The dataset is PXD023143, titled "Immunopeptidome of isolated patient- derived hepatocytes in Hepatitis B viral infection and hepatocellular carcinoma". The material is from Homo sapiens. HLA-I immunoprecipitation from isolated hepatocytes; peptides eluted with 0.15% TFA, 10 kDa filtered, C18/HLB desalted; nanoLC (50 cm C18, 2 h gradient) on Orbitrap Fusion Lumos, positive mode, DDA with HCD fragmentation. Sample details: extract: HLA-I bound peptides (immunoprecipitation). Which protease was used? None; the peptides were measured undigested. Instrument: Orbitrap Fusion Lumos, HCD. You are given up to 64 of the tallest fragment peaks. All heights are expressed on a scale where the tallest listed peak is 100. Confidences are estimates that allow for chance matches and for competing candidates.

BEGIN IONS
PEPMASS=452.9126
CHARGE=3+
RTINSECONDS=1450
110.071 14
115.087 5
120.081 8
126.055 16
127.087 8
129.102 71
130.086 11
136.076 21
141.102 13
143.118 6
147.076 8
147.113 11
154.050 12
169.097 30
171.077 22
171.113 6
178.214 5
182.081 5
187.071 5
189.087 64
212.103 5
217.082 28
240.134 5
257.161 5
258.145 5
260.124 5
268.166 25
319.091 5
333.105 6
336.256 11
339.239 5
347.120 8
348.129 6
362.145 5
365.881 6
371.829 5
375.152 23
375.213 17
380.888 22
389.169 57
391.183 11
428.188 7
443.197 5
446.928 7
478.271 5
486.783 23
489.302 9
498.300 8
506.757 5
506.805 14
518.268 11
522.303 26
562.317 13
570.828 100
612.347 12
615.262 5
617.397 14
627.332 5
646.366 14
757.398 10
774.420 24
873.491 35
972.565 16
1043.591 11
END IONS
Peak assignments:
- 147.08: y1 +Q
- 518.27: y5
- 646.37: y6 +K
- 774.42: y7 +Q
- 873.49: y8 +V
- 972.57: y9 +V
- 486.78: y9++
- 1043.59: y10 +A
- 522.30: y10++
- 570.83: y11++ +P
- 380.89: y11+++
- 217.08: b2 +SE
- 187.07: y2-NH3
- 757.40: y7-NH3
- 478.27: y9-NH3++
- 562.32: y11-NH3++
- 189.09: a2
- 268.17: PAV internal
Proposed sequence: SEPAVVQKRASGQ [confident]
Mods: none
Chemical formula: C56H97N19O20
Calculated mass: 1355.7157 Da
Precursor mass error: +0.2 ppm
Share of listed intensity explained: 45%
Backbone bonds with an ion: 8 of 12
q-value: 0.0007
Protein: Large ribosomal subunit protein bL28m (MRPL28, Q13084)
Location: 244-256
Protein's organism: Homo sapiens
Precursor neutral mass: 1355.716 Da
Order taken from the database: S1-E2, R9-G12